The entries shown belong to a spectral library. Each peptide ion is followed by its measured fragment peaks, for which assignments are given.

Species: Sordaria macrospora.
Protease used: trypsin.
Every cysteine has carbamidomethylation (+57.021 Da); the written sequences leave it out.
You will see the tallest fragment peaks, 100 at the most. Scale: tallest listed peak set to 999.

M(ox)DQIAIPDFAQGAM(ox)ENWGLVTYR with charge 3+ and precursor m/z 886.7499
213.087	401 (PD internal)
244.094	41 (DQ internal)
257.124	40 (AQG internal)
261.125	42
263.070	173 (b2)
327.128	84 (b3-CH4SO)
332.161	129
338.182	259 (y2)
357.177	59 (DQI internal)
360.155	371 (PDF internal)
369.174	57
373.114	48 (b3-H2O)
391.128	813 (b3)
416.157	50
428.211	53 (DQIA internal)
431.193	220 (PDFA internal)
439.229	999 (y3)
445.246	43
448.221	40
456.212	46
462.160	57
464.218	41
476.215	223 (a4)
489.176	50
499.192	263
504.212	427 (b4)
511.249	70 (b5-CH4SO)
517.204	236
538.297	550 (y4)
547.252	65 (a5)
549.298	49
550.308	166
557.240	83 (b5-H2O)
558.227	140 (b5-NH3)
559.248	355 (PDFAQ internal)
575.250	836 (b5)
585.260	54
601.349	91
616.270	59 (PDFAQG internal)
624.332	134 (b6-CH4SO)
643.307	95
651.380	138 (y5)
660.331	169
670.315	96 (b6-H2O)
671.307	156 (b6-NH3)
687.311	86
688.331	556 (b6)
690.321	44
708.403	978 (y6)
758.410	111
762.358	52 (y13-NH3²⁺)
844.486	105
845.448	59
894.483	416 (y7)
896.473	66
900.413	41 (b8)
903.312	86
917.375	39
927.017	87
932.477	60
946.440	40
959.017	173
964.395	51
984.546	274
986.460	85
986.944	121
1008.029	41
1008.526	453 (y8)
1010.512	58
1016.544	439
1041.074	149
1045.553	68
1073.088	210
1119.527	41
1120.533	77 (y9-NH3)
1123.582	44
1137.563	403 (y9)
1201.684	83
1220.593	165
1221.619	205
1222.594	134
1263.543	40
1264.526	45
1284.587	85
1285.591	297 (b12-H2O)
1292.628	138
1348.662	554 (y12-CH4SO)
1355.627	72 (y11)
1356.630	115 (b13-H2O)
1370.599	40
1396.630	53
1412.673	308 (y12)
1413.667	711
1476.665	44
1477.715	75
1524.710	51
1541.711	169
1549.818	47
1953.891	304 (y17-NH3)
2217.908	43
Estimated confidence: 99%